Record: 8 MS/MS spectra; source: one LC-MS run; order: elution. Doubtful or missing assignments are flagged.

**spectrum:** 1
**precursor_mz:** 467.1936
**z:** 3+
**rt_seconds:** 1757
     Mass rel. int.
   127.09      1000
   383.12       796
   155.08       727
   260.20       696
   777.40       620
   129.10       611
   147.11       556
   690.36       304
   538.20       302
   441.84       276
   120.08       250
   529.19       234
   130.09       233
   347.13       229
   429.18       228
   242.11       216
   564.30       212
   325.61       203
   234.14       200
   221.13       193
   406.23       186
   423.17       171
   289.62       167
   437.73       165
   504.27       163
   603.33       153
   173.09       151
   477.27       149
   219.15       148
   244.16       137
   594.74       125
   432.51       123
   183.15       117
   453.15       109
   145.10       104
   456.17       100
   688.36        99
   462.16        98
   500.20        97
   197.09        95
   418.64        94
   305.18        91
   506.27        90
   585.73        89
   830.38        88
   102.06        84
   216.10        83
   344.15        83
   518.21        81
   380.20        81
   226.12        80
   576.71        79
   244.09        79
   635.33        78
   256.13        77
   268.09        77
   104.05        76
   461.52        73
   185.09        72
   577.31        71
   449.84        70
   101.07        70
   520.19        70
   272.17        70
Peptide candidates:
1. NPLGDDDASATASK, carrying a calcium ion in place of two protons (+37.947 Da) at an undetermined site [probable]
Assigned peaks: y1-H2O 129.10; y1-NH3 130.09; y1 147.11; y2 234.14; y3 305.18; y4 406.23; y13³⁺ 429.18; parent-NH3³⁺ 461.52; y5 477.27; y11-H2O²⁺ 529.19; y11²⁺ 538.20; y6 564.30; y12-H2O²⁺ 585.73; y12²⁺ 594.74; y7 635.33

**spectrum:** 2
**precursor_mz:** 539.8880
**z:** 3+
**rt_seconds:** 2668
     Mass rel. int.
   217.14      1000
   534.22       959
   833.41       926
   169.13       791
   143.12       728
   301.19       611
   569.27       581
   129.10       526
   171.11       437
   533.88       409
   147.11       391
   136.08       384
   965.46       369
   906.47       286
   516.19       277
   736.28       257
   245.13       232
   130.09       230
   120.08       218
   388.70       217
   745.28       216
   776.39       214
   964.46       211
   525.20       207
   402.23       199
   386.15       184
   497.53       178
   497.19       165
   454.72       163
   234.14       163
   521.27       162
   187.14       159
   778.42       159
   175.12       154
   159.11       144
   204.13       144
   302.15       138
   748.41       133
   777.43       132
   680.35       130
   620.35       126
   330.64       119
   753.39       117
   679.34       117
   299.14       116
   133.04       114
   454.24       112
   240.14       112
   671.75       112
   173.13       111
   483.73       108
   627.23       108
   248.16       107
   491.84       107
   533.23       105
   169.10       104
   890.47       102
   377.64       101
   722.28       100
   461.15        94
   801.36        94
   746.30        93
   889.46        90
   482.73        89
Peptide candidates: unidentified

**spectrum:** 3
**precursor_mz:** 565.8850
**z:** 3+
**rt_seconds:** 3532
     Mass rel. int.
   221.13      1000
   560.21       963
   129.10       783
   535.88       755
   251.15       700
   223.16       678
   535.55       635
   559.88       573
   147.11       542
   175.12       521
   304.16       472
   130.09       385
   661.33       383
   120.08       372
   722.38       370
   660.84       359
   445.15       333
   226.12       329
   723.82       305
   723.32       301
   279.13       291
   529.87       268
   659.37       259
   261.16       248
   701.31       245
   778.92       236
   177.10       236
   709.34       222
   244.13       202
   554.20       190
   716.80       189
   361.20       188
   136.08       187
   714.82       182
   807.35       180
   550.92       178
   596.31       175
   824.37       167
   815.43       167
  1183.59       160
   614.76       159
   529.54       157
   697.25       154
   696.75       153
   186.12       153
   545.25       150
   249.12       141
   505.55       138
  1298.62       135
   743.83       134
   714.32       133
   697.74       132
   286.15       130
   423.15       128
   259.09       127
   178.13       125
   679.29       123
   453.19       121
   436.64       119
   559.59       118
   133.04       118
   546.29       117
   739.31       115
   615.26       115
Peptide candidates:
1. C[Carbamidomethyl]C[Carbamidomethyl]EEVRDYIEER + a calcium ion in place of two protons (+37.947 Da) (site open) [uncertain]
Assigned peaks: a1 133.04; imm. Y 136.08; y1 175.12; y2-H2O 286.15; y2 304.16; b6²⁺ 436.64; y4 546.29; parent-H2O³⁺ 559.88; parent-NH3³⁺ 560.21; y10-H2O²⁺ 679.29; b10²⁺ 696.75; b10²⁺ 13C 697.25; y5 709.34; y6-NH3 807.35; y6 824.37

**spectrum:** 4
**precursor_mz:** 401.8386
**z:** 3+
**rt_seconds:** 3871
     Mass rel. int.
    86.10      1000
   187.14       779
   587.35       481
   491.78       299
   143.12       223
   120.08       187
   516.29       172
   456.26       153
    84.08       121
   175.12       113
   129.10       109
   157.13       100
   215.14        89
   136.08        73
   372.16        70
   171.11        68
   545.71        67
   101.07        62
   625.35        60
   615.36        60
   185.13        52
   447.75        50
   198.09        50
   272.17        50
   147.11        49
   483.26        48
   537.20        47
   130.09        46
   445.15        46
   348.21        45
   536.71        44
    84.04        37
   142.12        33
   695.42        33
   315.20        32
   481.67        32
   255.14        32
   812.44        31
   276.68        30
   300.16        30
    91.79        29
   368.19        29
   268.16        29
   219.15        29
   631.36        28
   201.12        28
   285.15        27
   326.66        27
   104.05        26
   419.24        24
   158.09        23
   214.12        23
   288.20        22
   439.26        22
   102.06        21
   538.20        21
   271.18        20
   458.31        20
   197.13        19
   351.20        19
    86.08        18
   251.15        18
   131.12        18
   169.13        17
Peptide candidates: no confident match

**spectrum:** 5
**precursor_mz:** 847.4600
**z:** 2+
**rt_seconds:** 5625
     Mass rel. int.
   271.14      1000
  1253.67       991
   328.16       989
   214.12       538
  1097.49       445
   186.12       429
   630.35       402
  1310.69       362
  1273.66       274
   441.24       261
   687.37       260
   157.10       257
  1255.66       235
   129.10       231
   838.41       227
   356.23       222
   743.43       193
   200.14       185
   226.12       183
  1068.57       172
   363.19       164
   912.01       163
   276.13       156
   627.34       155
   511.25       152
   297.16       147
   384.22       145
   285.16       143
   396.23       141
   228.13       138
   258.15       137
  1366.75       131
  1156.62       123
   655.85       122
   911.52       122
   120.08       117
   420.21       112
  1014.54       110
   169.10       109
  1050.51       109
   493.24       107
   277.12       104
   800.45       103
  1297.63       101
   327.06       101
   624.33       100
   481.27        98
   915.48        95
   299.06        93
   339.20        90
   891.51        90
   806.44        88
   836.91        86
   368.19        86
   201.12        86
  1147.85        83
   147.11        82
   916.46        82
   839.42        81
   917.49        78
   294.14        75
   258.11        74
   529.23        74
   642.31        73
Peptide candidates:
1. [Carbamidomethyl]-GVNLPGAAVDLPAVSEK [uncertain]
2. GVNLPGAAVD[Carbamidomethyl]LPAVSEK [outside chance]
The peaks do not settle the modification site.
Assigned peaks (first sequence): y1-H2O 129.10; y1 147.11; a2 186.12; b2 214.12; int PGA 226.12; y2-H2O 258.15; int PGAA 297.16; b3 328.16; int LPGA 339.20; y3 363.19; int PGAAV 396.23; b4 441.24; int PGAAVD 511.25; y13²⁺ 627.34; y6 630.35; y7 743.43; y12 1156.62; y13 1253.67; y14 1366.75

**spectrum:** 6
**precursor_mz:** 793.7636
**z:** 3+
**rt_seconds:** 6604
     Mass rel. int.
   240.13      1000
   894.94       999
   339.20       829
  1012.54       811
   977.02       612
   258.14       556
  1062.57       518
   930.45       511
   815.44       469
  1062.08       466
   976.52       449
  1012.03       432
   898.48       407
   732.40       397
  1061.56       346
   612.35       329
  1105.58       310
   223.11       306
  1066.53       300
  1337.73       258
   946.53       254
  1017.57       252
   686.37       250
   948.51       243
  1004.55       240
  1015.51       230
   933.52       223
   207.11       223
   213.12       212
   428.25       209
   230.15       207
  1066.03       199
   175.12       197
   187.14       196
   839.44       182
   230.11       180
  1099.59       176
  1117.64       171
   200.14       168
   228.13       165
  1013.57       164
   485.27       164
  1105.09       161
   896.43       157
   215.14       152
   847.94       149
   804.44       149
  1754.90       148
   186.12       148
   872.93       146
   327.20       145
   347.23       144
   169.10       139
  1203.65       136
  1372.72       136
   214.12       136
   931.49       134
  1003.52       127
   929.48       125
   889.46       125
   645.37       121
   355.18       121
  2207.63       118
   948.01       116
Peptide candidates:
1. [Carbamidomethyl]-ISVAGVTSGNVGYLAHAIHQVTK [favoured]
Assigned peaks: int NV-CO 186.12; int QV-CO 200.14; int NV 214.12; int QV 228.13; a2 230.15; b2-H2O 240.13; b2 258.14; int VAGV 327.20; b3-H2O 339.20; y3 347.23; b4 428.25; b5 485.27; y5 612.35; y15²⁺ 804.44; y16-NH3²⁺ 839.44; y16²⁺ 847.94; y17-H2O²⁺ 889.46; y17²⁺ 898.48; y8 933.52; y18²⁺ 948.01; y18²⁺ 13C 948.51; y19²⁺ 976.52; y19²⁺ 13C 977.02; y20-NH3²⁺ 1003.52; y20²⁺ 1012.03; y20²⁺ 13C 1012.54; y21²⁺ 1061.56; y22²⁺ 1105.09; y22²⁺ 13C 1105.58; y10 1117.64; y12 1337.73

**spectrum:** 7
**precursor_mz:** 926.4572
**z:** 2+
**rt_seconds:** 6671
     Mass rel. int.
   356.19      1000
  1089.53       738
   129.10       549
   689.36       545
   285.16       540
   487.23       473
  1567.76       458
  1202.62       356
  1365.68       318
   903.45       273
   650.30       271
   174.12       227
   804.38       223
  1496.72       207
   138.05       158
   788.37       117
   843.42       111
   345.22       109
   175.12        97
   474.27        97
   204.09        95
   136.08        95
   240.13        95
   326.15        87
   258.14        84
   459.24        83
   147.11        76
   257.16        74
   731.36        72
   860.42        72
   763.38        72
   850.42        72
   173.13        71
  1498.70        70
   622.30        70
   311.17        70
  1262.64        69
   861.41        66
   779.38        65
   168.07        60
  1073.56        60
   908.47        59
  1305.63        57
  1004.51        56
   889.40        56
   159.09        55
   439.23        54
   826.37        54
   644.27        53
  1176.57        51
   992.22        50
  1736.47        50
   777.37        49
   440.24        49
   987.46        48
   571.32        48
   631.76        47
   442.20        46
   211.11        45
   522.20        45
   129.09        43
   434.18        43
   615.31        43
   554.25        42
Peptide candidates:
1. [Carbamidomethyl]-VQAMYIWVDGTGEGLR [favoured]
Assigned peaks: a1 129.10; imm. Y 136.08; imm. W 159.09; y1 175.12; a2 257.16; b2 285.16; y3 345.22; b3 356.19; a4 459.24; b4 487.23; y6-NH3 615.31; a5 622.30; b5 650.30; y7 689.36; b6 763.38; y8 804.38; y9 903.45; y10 1089.53; y11 1202.62; y12 1365.68; y13 1496.72; y14 1567.76

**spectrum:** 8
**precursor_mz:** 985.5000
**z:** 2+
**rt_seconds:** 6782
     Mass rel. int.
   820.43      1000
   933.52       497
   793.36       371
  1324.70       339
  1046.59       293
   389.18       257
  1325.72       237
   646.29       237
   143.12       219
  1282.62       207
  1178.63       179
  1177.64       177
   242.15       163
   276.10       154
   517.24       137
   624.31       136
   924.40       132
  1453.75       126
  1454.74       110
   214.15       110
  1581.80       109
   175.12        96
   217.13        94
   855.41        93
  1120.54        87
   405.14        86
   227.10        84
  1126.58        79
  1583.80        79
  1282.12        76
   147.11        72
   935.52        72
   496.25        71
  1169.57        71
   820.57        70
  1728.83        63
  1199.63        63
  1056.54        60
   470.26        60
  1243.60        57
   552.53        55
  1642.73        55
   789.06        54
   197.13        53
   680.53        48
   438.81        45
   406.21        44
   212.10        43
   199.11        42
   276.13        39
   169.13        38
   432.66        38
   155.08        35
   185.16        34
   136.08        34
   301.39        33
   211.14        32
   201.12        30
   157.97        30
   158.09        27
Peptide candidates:
1. [Carbamidomethyl]-LAM[Oxidation]QEFMILPVGASSFR [favoured]
Assigned peaks: a1 143.12; y1-NH3 158.09; int PV-CO 169.13; y1 175.12; int PV 197.13; int LP 211.14; a2 214.15; b2 242.15; int M[Oxidation]Q 276.10; b3 389.18; y4 496.25; b4 517.24; y6 624.31; b5 646.29; b6 793.36; y8 820.43; b7 924.40; y9 933.52; y10 1046.59; y11 1177.64; y12 1324.70; y13 1453.75; y14 1581.80; y15 1728.83

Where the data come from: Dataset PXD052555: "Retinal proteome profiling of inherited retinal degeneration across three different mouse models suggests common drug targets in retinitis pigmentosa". Sample species: Mus musculus. Recorded for this sample: material: retina; genotype: wild type; health: healthy; time: postnatal day 38; setting: dark rearing to postnatal day 28, then cyclic light rearing for 9 days; sex: female. Proteolysis was carried out with trypsin. The instrument was Q Exactive, and the fragmentation method was HCD.